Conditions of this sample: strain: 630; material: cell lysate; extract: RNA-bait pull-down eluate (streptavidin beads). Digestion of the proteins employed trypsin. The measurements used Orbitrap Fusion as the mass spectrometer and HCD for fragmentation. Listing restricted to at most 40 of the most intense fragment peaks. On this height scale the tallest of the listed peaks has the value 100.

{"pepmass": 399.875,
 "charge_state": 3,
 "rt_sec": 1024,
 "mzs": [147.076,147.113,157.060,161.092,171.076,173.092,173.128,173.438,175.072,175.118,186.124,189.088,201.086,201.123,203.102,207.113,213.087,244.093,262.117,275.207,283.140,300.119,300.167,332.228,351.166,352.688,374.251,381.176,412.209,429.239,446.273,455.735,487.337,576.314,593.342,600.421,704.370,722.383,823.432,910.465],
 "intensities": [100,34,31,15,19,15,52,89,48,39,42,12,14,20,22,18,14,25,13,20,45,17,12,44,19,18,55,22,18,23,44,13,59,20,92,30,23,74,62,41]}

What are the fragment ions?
[(147.113, "y1"), (275.207, "y2"), (332.228, "y3"), (446.273, "y4"), (593.342, "y5"), (722.383, "y6"), (823.432, "y7"), (910.465, "y8"), (455.735, "y8²⁺"), (201.123, "b2"), (429.239, "y4-NH3"), (576.314, "y5-NH3"), (704.370, "y6-H2O"), (352.688, "y6-H2O²⁺"), (173.128, "a2"), (147.076, "SS-CO internal"), (157.060, "SS-H2O internal"), (161.092, "ST-CO internal"), (171.076, "ST-H2O internal"), (175.072, "SS internal"), (186.124, "GK internal"), (189.088, "ST internal"), (262.117, "FN internal"), (300.167, "NGK internal")]

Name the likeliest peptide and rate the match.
{"ISSSTEFNGKK": "99%"}

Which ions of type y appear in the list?
y1, y2, y3, y4, y5, y6, y7 and y8.